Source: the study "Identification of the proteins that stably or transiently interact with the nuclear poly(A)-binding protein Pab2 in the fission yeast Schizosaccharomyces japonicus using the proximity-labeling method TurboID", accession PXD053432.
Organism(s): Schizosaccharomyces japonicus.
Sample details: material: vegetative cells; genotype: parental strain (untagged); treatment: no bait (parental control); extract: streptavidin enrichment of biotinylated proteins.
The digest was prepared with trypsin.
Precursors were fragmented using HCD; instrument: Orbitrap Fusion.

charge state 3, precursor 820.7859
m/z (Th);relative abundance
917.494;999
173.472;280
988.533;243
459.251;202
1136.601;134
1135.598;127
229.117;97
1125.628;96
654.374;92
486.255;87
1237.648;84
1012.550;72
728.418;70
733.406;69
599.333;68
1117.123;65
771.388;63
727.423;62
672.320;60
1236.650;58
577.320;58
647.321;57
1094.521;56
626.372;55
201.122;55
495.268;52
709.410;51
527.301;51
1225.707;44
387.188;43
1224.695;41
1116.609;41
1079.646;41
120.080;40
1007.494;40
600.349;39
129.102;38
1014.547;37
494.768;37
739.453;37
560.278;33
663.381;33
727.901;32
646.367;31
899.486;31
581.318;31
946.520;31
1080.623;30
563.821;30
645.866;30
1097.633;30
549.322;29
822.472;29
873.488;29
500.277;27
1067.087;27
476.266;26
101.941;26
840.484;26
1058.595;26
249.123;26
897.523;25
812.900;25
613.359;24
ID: VETGVIKPGMIVTFAPSGVTTEVK [high]
Calculated mass: 2459.3345 Da | Cleavages seen: 14 of 23 | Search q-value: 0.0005 | Precursor neutral mass: 2459.336 Da | Order not shown by the fragments: V1-E2, T3-G4, P8-M10, P16-S17, G18-V19, T21-K24
Annotation:
mz,ion
476.266,y4
577.320,y5
733.406,y7
917.494,y9
459.251,y9 2+
988.533,y10
494.768,y10 2+
1135.598,y11
1236.650,y12
1116.609,y22 2+
229.117,b2
387.188,b4
486.255,b5
599.333,b6
727.423,b7
1012.550,b10
1125.628,b11
1224.695,b12
663.381,b13 2+
129.102,y1-H2O
899.486,y9-H2O
654.374,b13-H2O 2+
727.901,b14-H2O 2+
201.122,a2
1097.633,a11
249.123,internal-TF
120.080,immonium F
1136.601,y11 isotope
1225.707,b12 isotope
1237.648,y12 isotope